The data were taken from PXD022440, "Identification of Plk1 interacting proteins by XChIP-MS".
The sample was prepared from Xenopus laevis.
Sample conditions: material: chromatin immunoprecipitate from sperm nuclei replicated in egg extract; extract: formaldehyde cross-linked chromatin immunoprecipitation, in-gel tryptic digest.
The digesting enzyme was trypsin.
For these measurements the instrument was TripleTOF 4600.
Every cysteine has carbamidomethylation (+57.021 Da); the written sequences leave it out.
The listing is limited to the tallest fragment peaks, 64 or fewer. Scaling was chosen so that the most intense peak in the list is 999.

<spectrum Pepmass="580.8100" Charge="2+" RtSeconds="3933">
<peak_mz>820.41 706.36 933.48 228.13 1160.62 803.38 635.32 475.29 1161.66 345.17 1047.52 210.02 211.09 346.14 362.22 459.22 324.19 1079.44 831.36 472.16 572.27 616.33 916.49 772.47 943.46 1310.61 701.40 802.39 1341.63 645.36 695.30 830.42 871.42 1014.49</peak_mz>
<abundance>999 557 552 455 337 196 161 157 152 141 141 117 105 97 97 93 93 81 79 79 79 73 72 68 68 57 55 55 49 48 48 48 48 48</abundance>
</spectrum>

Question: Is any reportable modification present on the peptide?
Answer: Modifications to report: none.

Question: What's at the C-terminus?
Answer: Lysine, symbol K.

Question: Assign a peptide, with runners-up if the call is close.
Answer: LNINACLQSK (confidence 0.99)

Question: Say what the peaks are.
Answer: {"y4": 475.29, "y5": 635.32, "y6": 706.36, "y7": 820.41, "y8": 933.48, "y9": 1047.52, "b2": 228.13, "b9": 1014.49, "y3-NH3": 345.17, "y7-H2O": 802.39, "y7-NH3": 803.38, "b3-NH3": 324.19, "p": 1160.62}